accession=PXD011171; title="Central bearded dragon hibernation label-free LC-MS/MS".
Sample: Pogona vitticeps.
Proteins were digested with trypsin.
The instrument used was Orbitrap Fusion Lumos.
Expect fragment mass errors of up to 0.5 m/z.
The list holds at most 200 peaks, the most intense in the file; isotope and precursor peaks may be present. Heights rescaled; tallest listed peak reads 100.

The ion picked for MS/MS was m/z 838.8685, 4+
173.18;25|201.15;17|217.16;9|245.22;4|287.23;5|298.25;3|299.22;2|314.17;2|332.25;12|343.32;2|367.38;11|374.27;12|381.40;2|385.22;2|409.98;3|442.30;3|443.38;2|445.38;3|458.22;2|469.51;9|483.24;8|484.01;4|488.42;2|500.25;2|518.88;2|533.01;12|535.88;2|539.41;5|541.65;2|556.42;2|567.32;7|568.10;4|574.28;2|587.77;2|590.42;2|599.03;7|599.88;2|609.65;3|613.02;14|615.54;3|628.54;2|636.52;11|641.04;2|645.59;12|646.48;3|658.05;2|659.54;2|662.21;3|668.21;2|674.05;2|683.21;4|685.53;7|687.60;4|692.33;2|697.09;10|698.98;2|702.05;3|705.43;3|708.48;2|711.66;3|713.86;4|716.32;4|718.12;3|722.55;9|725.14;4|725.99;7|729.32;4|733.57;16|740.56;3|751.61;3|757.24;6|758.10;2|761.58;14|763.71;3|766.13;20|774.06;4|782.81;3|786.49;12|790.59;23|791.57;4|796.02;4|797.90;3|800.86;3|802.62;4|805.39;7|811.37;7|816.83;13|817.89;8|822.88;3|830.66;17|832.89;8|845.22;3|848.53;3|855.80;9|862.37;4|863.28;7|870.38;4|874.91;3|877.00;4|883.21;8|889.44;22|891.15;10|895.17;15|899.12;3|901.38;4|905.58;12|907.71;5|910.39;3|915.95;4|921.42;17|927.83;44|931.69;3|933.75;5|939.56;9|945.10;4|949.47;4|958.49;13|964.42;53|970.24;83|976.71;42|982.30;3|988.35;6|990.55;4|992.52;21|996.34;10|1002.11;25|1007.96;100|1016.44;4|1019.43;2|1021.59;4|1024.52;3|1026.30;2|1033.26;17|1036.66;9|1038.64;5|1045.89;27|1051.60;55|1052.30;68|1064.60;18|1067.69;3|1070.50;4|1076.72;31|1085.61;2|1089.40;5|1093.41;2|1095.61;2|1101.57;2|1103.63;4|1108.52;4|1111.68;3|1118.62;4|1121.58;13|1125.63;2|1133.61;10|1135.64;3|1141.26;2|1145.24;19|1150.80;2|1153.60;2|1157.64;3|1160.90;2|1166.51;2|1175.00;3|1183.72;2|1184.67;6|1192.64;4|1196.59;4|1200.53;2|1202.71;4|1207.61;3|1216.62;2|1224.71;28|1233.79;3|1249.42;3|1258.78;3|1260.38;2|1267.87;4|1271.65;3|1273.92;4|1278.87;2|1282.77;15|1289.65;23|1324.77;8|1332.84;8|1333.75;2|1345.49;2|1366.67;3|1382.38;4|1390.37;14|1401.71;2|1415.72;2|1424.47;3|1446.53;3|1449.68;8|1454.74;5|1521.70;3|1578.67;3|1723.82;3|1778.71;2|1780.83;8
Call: SLMLENTDC[Carbamidomethyl]HSIYEESPERC[Carbamidomethyl]DTPVDAQR (confidence 99%)
Elemental formula: C136H214N40O53S3
Matched intensity: 35%
Source protein: WD repeat-containing protein 47 isoform X1 (WDR47, A0A6J0SZY9)
Position in protein: 359-386
Organism: Pogona vitticeps
Precursor neutral mass: 3351.445 Da
Ions assigned: 374.27 = y3 | 786.49 = y7 | 901.38 = y8 | 722.55 = y12^2 | 766.13 = y13^2 | 830.66 = y14^2 | 895.17 = y15^2 | 976.71 = y16^2 | 1033.26 = y17^2 | 1076.72 = y18^2 | 1145.24 = y19^2 | 1282.77 = y21^2 | 889.44 = y22^3 | 1390.37 = y23^2 | 970.24 = y24^3 | 1007.96 = y25^3 | 1051.60 = y26^3 | 201.15 = b2 | 332.25 = b3 | 445.38 = b4 | 574.28 = b5 | 1064.60 = b9 | 533.01 = b9^2 | 173.18 = a2